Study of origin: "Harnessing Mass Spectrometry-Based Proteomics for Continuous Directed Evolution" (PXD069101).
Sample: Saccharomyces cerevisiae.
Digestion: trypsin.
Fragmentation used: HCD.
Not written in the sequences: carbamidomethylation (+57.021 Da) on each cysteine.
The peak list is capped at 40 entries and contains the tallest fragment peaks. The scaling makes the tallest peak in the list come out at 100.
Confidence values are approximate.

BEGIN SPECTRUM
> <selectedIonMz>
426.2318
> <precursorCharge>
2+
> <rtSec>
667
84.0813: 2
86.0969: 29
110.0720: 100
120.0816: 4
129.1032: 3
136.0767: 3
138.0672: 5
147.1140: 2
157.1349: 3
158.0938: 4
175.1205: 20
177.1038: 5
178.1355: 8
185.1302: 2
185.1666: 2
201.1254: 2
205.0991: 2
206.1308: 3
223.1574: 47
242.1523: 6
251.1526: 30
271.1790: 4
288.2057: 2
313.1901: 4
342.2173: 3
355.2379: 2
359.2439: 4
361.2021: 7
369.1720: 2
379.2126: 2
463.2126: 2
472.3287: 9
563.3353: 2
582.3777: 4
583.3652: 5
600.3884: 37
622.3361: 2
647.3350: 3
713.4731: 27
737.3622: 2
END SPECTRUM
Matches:
  VLETFDK, probability 0.45
  LSM(+15.99)SQLR with an M+1 precursor, probability 0.20
Measured neutral mass: 850.449 Da
Peak identities under the best match: L/I immonium (86.0969); F immonium (120.0816); y1-H2O (129.1032); K-NH3 immonium (84.0813); a2 (185.1666); y1 (147.1140)